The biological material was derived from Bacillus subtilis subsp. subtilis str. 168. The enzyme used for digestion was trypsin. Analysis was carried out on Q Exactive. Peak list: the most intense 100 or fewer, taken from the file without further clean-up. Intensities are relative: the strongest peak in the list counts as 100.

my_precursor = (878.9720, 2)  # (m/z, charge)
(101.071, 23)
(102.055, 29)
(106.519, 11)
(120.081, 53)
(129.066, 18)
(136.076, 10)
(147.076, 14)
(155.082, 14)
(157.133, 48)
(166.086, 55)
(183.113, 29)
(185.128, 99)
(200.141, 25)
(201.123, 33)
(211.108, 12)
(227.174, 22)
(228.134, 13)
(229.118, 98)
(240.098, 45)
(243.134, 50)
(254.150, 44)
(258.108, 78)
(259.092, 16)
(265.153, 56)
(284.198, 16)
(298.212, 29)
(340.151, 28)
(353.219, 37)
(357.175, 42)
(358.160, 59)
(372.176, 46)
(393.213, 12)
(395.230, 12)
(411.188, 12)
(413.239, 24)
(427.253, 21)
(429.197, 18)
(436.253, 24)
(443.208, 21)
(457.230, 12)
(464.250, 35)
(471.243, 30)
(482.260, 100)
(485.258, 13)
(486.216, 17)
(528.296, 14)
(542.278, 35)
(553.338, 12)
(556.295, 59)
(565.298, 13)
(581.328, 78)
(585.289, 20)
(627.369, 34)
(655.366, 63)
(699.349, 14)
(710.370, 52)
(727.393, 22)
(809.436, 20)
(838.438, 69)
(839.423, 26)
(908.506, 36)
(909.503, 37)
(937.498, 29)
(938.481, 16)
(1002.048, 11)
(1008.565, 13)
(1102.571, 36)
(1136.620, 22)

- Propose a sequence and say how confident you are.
  ALLEEVPGVVEVEQVF, 99%

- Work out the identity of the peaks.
  immonium Q (101.071), immonium E (102.055), immonium F (120.081), a2 (157.133), y1 (166.086), b2 (185.128), int. VPG (254.150), y2 (265.153), b3 (298.212), int. EEV-H2O (340.151), int. VPGV (353.219), int. VEQ (357.175), int. EEV (358.160), int. LEE (372.176), y3 (393.213), b4 (427.253), int. VEVE (457.230), int. LEEV (471.243), int. PGVVE (482.260), int. LLEE (485.258), int. EVEQ (486.216), b5 (556.295), int. PGVVEV (581.328), a6 (627.369), b6 (655.366), b8 (809.436), b9 (908.506), b9 13C (909.503), y10 (1102.571), b11 (1136.620)

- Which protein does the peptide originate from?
  Putative nitrogen fixation protein YutI (yutI, O32119), residues 96 to 111; number of other genes with the same peptide: 1.

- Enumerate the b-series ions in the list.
  b2, b3, b4, b5, b6, b8, b9 and b11.